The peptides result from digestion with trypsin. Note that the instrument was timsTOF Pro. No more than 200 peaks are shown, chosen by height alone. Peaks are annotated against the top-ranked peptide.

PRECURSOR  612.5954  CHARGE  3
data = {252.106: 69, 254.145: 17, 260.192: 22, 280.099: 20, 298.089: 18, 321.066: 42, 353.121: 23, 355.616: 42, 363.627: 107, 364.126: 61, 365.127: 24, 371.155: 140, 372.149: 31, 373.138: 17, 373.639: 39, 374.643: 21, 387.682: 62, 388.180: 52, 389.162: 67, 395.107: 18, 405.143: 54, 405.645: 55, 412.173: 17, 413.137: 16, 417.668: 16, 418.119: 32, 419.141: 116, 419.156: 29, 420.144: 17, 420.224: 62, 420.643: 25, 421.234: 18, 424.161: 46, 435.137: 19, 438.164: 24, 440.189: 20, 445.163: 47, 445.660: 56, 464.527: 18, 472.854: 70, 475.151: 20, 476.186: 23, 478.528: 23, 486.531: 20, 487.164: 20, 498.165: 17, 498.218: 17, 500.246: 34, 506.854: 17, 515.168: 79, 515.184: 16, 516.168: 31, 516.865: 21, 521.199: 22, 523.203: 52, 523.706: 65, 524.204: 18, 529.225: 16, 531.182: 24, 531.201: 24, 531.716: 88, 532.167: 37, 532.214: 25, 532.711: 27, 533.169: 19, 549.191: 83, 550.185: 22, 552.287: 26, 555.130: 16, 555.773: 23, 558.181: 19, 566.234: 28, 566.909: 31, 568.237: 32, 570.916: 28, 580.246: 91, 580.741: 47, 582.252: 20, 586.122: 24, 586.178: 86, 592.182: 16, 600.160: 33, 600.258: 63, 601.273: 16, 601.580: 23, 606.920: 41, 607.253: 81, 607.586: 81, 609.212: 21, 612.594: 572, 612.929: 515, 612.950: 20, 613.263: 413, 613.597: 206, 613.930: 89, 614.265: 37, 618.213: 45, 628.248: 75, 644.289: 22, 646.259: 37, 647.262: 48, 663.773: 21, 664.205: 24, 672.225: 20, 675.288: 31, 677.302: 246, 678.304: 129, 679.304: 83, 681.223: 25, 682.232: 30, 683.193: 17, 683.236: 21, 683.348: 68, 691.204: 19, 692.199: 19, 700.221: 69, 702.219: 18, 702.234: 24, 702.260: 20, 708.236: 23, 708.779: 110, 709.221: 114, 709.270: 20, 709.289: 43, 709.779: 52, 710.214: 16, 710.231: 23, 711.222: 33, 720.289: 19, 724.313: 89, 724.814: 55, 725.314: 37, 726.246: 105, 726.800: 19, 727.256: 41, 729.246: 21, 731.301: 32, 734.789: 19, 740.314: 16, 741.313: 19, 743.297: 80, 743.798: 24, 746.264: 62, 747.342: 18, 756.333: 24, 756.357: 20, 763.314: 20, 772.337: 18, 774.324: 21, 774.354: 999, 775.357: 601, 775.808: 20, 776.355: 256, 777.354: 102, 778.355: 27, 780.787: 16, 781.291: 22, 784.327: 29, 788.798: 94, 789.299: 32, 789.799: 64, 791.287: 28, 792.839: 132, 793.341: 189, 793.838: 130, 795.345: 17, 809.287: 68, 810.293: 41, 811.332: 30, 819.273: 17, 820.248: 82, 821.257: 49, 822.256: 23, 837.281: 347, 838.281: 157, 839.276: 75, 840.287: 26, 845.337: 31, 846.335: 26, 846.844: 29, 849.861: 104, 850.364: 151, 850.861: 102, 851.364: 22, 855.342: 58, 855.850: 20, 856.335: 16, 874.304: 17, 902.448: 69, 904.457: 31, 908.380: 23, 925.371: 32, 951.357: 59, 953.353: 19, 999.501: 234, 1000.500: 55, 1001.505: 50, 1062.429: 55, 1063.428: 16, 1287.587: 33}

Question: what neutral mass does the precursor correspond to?
The neutral mass is 1834.764 Da, from (m/z − 1.00728) × 3.

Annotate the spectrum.
260.192,y2
420.224,y3
677.302,y5
774.354,y6
387.682,y6++
902.448,y7
999.501,y8
500.246,y8++
1287.587,y10
644.289,y10++
724.313,y11++
792.839,y12++
849.861,y13++
566.909,y13+++
252.106,b2
389.162,b3
549.191,b4
709.221,b5
837.281,b6
419.141,b6++
1062.429,b8
531.716,b8++
580.246,b9++
708.779,b11++
788.798,b12++
845.337,b13++
555.773,y9-NH3++
784.327,y12-NH3++
371.155,b3-H2O
531.182,b4-H2O
532.167,b4-NH3
691.204,b5-H2O
692.199,b5-NH3
819.273,b6-H2O
820.248,b6-NH3
523.203,b8-NH3++
521.199,a4
681.223,a5
809.287,a6
606.920,prec-NH3+++
612.594,prec+++
321.066,int(C(+57.02)C(+57.02))
418.119,int(PC(+57.02)C(+57.02))
515.168,int(PPC(+57.02)C(+57.02))
531.201,int(PC(+57.02)C(+57.02)I)
586.178,int(HC(+57.02)C(+57.02)Q)
628.248,int(PPC(+57.02)C(+57.02)I)
740.314,int(PKPPC(+57.02)C(+57.02))
388.180,y6++ iso1
516.168,int(PPC(+57.02)C(+57.02)) iso1
523.706,b8-NH3++ iso1
524.204,b8-NH3++ iso2
532.214,b8++ iso1
532.711,b8++ iso2
533.169,b4-NH3 iso1
607.253,prec-NH3+++ iso1
607.586,prec-NH3+++ iso2
612.929,prec+++ iso1
613.263,prec+++ iso2
613.597,prec+++ iso3
678.304,y5 iso1
679.304,y5 iso2
724.814,y11++ iso1
725.314,y11++ iso2
775.357,y6 iso1
776.355,y6 iso2
777.354,y6 iso3
789.299,b12++ iso1
793.341,y12++ iso1
793.838,y12++ iso2
810.293,a6 iso1
821.257,b6-NH3 iso1
822.256,b6-NH3 iso2
838.281,b6 iso1
850.364,y13++ iso1
850.861,y13++ iso2
851.364,y13++ iso3
1000.500,y8 iso1
1001.505,y8 iso2
1063.428,b8 iso1

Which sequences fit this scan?
HNHC(+57.02)C(+57.02)QPKPPC(+57.02)C(+57.02)IK
Reliability: 99%